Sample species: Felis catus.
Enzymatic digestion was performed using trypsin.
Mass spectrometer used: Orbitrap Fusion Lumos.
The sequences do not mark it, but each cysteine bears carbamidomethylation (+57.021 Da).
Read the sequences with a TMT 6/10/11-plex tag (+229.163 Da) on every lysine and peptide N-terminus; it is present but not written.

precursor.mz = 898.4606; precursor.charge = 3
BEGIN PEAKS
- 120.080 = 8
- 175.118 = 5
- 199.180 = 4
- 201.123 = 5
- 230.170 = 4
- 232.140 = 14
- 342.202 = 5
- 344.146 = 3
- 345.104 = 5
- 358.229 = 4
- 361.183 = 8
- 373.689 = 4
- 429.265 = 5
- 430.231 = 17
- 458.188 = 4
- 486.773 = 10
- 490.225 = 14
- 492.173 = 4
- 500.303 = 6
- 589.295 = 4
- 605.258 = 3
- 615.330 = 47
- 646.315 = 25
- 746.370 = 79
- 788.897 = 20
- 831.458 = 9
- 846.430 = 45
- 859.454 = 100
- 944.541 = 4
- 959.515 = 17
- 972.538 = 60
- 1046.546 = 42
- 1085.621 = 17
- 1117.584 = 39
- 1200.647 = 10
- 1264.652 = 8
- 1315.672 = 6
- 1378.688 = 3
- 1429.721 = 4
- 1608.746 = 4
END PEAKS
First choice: QAADMILLDDNFASIVTGVEEGR (0.99)
PTMs: only the fixed ones | Elemental formula: C113[13C]4H190N29[15N]O40S | Theoretical neutral mass: 2692.3581 Da | Precursor mass error: +0.7 ppm | Order taken from the database: V16-T17
Peak labels: b6 859.454 | b5 746.370 | b7 972.538 | b4 615.330 | y8 846.430 | y10 1046.546 | y11 1117.584 | y6 646.315 | b8 1085.621 | y9 959.515 | y4 490.225 | y2 232.140 | b9 1200.647 | a6 831.458 | y3 361.183 | y12 1264.652 | imm. F 120.080 | b10 1315.672 | b3 500.303 | internal DDN 345.104 | y1 175.118 | b2 429.265 | internal LLD 342.202 | internal SI 201.123 | b1 358.229 | internal LDDN 458.188 | y5 589.295 | b11 1429.721 | whole tag 230.170 | internal DDNF 492.173 | a7 944.541 | y15 1608.746 | y13 1378.688 | internal LDD 344.146